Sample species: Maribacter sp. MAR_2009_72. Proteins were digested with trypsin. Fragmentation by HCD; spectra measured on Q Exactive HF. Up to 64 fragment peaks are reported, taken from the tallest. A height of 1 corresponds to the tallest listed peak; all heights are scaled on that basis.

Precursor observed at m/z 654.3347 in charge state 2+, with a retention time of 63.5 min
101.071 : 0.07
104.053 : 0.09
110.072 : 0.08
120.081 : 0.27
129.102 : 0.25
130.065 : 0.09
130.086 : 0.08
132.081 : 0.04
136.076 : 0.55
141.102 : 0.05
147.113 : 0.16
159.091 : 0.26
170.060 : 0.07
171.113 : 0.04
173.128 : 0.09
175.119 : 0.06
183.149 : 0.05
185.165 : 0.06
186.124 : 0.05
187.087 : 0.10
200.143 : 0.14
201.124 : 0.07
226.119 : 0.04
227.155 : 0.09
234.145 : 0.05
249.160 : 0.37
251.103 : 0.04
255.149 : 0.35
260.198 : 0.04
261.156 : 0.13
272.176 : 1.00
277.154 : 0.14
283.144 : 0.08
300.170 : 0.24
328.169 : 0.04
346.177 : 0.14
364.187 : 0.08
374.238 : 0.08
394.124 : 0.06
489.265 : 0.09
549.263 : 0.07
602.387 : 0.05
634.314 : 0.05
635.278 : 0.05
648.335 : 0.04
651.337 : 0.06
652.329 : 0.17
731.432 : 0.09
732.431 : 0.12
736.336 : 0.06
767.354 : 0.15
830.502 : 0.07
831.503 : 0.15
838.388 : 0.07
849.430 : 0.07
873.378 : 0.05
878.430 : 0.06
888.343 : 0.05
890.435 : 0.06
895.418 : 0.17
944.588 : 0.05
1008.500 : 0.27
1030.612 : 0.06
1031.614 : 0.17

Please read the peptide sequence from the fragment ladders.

Given a precursor m/z of 654.3347 and a charge of 2+, the neutral mass equals 1306.655 Da.

y ladder as read from the C-terminus, with water plus a proton (19.018) as the base:
y1 147.113: +128.095 = K
y2 261.156: +114.043 = N
y3 374.238: +113.082 = L/I
y4 489.265: +115.027 = D
y5 652.329: +163.064 = Y
y6 767.354: +115.025 = a mass that would fit D
y7 838.388: +71.034 = A
y8 895.418: +57.030 = G
y9 1008.500: +113.082 = L/I
Interval from the last y ion to the full peptide (MH+): 299.16 = a gap that could be L/I + W

Partial sequence: (299.16 Da)LGA(115.025 Da)YDLNK. Each L may be isoleucine.

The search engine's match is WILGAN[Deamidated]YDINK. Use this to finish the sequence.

- WI: calculated 299.163, observed 299.16
- N[Deamidated]: calculated 115.027, observed 115.025
Peptide mass: 1306.656 Da (calculated).

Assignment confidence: almost certain, 99%
Fragment matches:
y1 147.113
y2 261.156
y3 374.238
y4 489.265
y5 652.329
y6 767.354
y7 838.388
y8 895.418
y9 1008.500
b2 300.170
y1-H2O 129.102
y1-NH3 130.086
y5-H2O 634.314
a2 272.176
internal-LG 171.113
internal-N[Deamidated]YD 394.124
Imm-Y 136.076
Imm-W 159.091